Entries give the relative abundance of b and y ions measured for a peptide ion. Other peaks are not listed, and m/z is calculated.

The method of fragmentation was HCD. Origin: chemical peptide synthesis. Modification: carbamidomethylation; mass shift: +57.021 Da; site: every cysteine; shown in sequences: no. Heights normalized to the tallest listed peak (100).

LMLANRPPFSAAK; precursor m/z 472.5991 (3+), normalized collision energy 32
```text
147.11; 18 = y1
218.15; 11 = y2
245.13; 21 = b2
289.19; 5 = y3
358.22; 2 = b3
376.22; 4 = y4
494.27; 8 = y9(2+)
529.79; 42 = y10(2+)
586.33; 100 = y11(2+)
620.34; 2 = y6
651.85; 34 = y12(2+)
717.39; 12 = y7
796.45; 3 = b7
987.54; 3 = y9
1058.57; 7 = y10
```

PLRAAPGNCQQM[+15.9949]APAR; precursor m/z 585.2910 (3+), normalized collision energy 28
```text
175.12; 16 = y1
211.14; 5 = b2
246.16; 5 = y2
255.16; 4 = b5(2+)
281.14; 3 = y5(2+)
303.69; 7 = b6(2+)
332.20; 4 = b7(2+)
343.21; 91 = y3
345.17; 12 = y6(2+)
367.25; 5 = b3
389.22; 25 = b8(2+)
409.20; 6 = y7(2+)
414.25; 78 = y4
438.28; 5 = b4
469.24; 48 = b9(2+)
489.22; 37 = y8(2+)
509.32; 100 = b5
533.27; 40 = b10(2+)
546.24; 4 = y9(2+)
561.28; 81 = y5
597.30; 43 = b11(2+)
623.28; 43 = y11(2+)
663.39; 29 = b7
670.81; 28 = b12(2+)
689.34; 90 = y6
706.33; 22 = b13(2+)
772.36; 6 = y14(2+)
777.44; 75 = b8
817.40; 40 = y7
937.47; 15 = b9
977.43; 9 = y8
1065.53; 12 = b10
```

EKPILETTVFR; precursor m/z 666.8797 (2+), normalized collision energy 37
```text
175.12; 15 = y1
258.14; 5 = b2
322.19; 5 = y2
355.20; 2 = b3
421.26; 4 = y3
468.28; 1 = b4
522.30; 8 = y4
538.31; 7 = y9(2+)
602.36; 2 = y10(2+)
623.35; 35 = y5
752.39; 45 = y6
865.48; 100 = y7
978.56; 29 = y8
1075.61; 90 = y9
```

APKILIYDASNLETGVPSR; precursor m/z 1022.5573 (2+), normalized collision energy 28
```text
169.10; 11 = b2
175.12; 3 = y1
297.19; 31 = b3
359.20; 55 = y3
410.28; 59 = b4
515.29; 8 = y5
523.36; 52 = b5
616.34; 14 = y6
636.44; 60 = b6
745.38; 12 = y7
799.51; 25 = b7
858.47; 5 = y8
914.53; 15 = b8
938.51; 17 = y17(2+)
972.51; 12 = y9
985.57; 11 = b9
987.04; 10 = y18(2+)
1059.54; 27 = y10
1072.60; 5 = b10
1130.58; 41 = y11
1245.61; 48 = y12
1299.73; 5 = b12
1408.67; 100 = y13
1428.77; 4 = b13
1521.75; 64 = y14
1529.82; 2 = b14
1586.84; 3 = b15
1634.84; 57 = y15
1685.91; 15 = b16
1747.92; 18 = y16
1876.02; 4 = y17
```

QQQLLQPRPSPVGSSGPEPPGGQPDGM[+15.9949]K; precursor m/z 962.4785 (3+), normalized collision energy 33
```text
147.11; 9 = y1
257.12; 35 = b2
294.15; 5 = y2
351.17; 30 = y3
385.18; 21 = b3
451.71; 15 = y9(2+)
498.27; 11 = b4
500.23; 100 = y10(2+)
563.25; 55 = y5
611.35; 7 = b5
613.28; 3 = y12(2+)
641.79; 3 = y13(2+)
748.33; 6 = y7
805.35; 11 = y8
902.40; 34 = y9
999.46; 96 = y10
1074.01; 23 = y22(2+)
1138.04; 4 = y23(2+)
1194.58; 8 = y24(2+)
1225.55; 9 = y12
1251.13; 7 = y25(2+)
1282.57; 5 = y13
1315.16; 4 = y26(2+)
1660.88; 4 = b16
1886.97; 4 = b18
```

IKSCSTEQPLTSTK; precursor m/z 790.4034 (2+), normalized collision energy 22
```text
242.19; 60 = b2
248.16; 5 = y2
329.22; 4 = b3
335.19; 19 = y3
436.24; 8 = y4
576.28; 4 = b5
646.38; 54 = y6
669.81; 13 = y12(2+)
733.86; 35 = y13(2+)
774.44; 20 = y7
806.37; 18 = b7
903.48; 6 = y8
934.43; 47 = b8
1004.53; 15 = y9
1091.56; 23 = y10
1144.57; 12 = b10
1245.61; 20 = b11
1251.59; 15 = y11
1338.62; 100 = y12
```